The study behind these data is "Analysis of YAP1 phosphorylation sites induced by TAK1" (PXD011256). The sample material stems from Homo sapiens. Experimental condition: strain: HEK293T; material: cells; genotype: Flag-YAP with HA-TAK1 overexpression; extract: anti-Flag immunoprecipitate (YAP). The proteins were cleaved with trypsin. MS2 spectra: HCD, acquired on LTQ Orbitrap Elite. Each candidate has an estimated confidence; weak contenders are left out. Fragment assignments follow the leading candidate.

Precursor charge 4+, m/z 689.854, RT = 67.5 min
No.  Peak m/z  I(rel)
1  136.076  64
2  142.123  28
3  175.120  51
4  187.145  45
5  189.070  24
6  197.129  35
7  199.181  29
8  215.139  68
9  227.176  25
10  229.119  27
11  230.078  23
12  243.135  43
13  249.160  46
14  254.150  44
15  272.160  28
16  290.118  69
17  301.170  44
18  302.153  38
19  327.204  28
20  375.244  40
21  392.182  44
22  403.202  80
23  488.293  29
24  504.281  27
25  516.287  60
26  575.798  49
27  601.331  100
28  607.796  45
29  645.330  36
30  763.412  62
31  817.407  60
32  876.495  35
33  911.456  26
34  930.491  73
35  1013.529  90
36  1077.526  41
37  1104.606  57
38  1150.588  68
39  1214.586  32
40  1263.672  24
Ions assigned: 175.120 (y1), 504.281 (y4), 601.331 (y5), 301.170 (y5²⁺), 817.407 (y7), 930.491 (y8), 1077.526 (y9), 1214.586 (y10), 607.796 (y10²⁺), 215.139 (b2), 272.160 (b3), 403.202 (b4), 516.287 (b5), 1013.529 (y9-CH4SO), 1150.588 (y10-CH4SO), 575.798 (y10-CH4SO²⁺), 1263.672 (y11-CH4SO), 197.129 (b2-H2O), 254.150 (b3-H2O), 187.145 (a2), 488.293 (a5), 189.070 (internal GM), 199.181 (internal LL-CO), 227.176 (internal LL), 229.119 (internal ID), 230.078 (internal DN), 243.135 (internal LE), 290.118 (internal TGM), 302.153 (internal GML)
Peptide: ITGMLLEIDNSELLHM[Oxidation]LESPESLR (probable)
Elemental formula: C118H198N30O41S2 | Intensity explained: 75% | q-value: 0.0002 | Precursor neutral mass: 2755.387 Da | Residues the ladder does not order: I1-T2, L6-L14, E18-S19, E21-L23